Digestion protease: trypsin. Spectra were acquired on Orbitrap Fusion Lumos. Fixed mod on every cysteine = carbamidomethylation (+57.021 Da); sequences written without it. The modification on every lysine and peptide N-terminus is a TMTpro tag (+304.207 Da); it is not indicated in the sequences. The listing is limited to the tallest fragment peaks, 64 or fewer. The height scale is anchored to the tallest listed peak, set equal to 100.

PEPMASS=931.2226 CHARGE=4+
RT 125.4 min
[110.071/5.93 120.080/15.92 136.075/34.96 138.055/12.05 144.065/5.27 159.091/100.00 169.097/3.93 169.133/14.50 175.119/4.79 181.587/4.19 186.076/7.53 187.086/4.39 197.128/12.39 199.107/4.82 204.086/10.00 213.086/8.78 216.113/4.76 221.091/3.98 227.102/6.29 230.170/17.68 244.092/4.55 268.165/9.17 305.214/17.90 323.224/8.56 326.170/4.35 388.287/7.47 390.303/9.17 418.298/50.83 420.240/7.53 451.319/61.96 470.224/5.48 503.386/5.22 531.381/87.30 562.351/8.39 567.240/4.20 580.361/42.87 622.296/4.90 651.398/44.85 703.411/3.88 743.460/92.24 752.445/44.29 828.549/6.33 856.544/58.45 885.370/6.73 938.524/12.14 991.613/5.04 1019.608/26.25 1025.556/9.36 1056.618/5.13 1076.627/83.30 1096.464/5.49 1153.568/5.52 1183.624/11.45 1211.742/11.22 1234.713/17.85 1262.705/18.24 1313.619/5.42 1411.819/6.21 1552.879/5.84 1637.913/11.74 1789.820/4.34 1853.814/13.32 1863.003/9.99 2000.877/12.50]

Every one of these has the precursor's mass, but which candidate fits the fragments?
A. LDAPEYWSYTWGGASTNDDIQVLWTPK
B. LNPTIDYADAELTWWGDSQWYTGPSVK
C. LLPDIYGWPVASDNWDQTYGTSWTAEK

C. Compare the matched b and y ions: 2 for A, 2 for B and 14 for C.

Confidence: 0.99
Labelled peaks:
451.319,y1
580.361,y2
651.398,y3
752.445,y4
938.524,y5
1025.556,y6
1183.624,y8
418.298,b1
531.381,b2
743.460,b4
856.544,b5
1019.608,b6
1076.627,b7
1262.705,b8
562.351,y2-H2O
390.303,a1
503.386,a2
828.549,a5
991.613,a6
1234.713,a8
169.133,internal PV-CO
197.128,internal PV
213.086,internal PD
221.091,internal YG
244.092,internal DQ
268.165,internal PVA
326.170,internal LPD
470.224,internal PVASD
136.075,Imm-Y
159.091,Imm-W
305.214,intact tag